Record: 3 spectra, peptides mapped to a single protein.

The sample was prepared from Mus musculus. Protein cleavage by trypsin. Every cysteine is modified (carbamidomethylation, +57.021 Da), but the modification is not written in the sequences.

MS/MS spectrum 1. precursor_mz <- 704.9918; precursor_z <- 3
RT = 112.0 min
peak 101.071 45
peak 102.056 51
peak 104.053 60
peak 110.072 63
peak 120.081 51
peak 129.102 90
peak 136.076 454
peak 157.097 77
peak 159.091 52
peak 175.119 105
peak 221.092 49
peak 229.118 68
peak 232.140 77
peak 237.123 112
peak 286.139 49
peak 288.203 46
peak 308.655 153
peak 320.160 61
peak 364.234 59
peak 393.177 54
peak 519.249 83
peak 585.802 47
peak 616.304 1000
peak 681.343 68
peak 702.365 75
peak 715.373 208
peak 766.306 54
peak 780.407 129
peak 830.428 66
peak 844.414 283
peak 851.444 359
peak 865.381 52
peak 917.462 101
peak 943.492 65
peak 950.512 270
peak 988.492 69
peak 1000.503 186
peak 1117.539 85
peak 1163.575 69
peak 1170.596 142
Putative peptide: TYQVCNVMEASQNNWLR, 99%
Peak annotations:
  136.076 imm Y
  237.123 a2
  175.119 y1
  917.462 y7
  1117.539 y9
  702.365 y5
  988.492 y8
  830.428 y6
  104.053 imm M
  393.177 b3
  766.306 b6
  159.091 imm W
  865.381 b7
  102.056 imm E
  288.203 y2
  101.071 imm Q
Likely co-fragmented peptide: LLHMADVAVYGVEVPGTEGR/3 at m/z 705.03, with y2 232.140, b3 364.234, y5 519.249, y6 616.304, b6 681.343, y7 715.373, b7 780.407, y8 844.414, b8 851.444, b9 950.512, y10 1000.503, y11 1163.575, b11 1170.596

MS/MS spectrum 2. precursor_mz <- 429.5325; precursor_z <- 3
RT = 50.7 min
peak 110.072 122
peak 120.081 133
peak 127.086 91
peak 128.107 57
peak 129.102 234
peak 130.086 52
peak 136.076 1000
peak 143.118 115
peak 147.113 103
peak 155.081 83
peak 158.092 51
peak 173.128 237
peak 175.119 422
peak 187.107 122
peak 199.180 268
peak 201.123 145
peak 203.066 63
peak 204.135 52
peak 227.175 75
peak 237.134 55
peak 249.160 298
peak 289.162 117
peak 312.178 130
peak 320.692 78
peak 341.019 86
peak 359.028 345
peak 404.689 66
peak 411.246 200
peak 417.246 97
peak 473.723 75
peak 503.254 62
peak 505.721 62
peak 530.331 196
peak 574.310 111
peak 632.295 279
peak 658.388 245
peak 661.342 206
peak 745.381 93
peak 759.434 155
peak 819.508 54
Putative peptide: YLSDM(ox)SYVHR, 99%
Peak annotations:
  136.076 imm Y
  175.119 y1
  249.160 a2
  173.128 internal-LS-CO
  661.342 y5
  411.246 y3
  201.123 internal-LS
  312.178 y2
  110.072 imm H
  574.310 y4
  473.723 y8-CH4SO²⁺
  404.689 y6²⁺
  203.066 internal-SD
  505.721 y8²⁺
  237.134 internal-VH
  158.092 y1-NH3

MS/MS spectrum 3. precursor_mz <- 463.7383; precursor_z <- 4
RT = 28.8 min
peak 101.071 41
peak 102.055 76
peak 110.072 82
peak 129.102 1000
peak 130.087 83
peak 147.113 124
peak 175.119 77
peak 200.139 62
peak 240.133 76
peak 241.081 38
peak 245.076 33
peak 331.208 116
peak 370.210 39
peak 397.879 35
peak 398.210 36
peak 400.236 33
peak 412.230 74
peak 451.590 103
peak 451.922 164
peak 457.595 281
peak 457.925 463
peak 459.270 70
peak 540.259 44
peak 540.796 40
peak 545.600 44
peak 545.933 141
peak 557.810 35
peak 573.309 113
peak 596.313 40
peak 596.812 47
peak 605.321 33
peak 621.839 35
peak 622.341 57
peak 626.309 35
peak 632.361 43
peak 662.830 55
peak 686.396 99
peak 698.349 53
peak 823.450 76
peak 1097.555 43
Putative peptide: AKQEADEEKHLNQGVR, 99%
Peak annotations:
  331.208 y3
  573.309 y5
  686.396 y6
  110.072 imm H
  175.119 y1
  102.055 imm E
  823.450 y7
  412.230 y7²⁺
  459.270 y4
  200.139 b2
  662.830 y11²⁺
  698.349 y12²⁺
  596.812 y10-NH3²⁺
  101.071 imm Q
  540.796 y9²⁺
  596.313 y10-H2O²⁺
  605.321 y10²⁺

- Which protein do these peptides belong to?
  Ephrin type-A receptor 4 (Epha4, Q03137).

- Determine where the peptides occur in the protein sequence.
  TYQVCNVMEASQNNWLR (69-85), AKQEADEEKHLNQGVR (579-594), YLSDMSYVHR (736-745).

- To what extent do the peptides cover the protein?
  4% of the protein: 43 of 986 residues.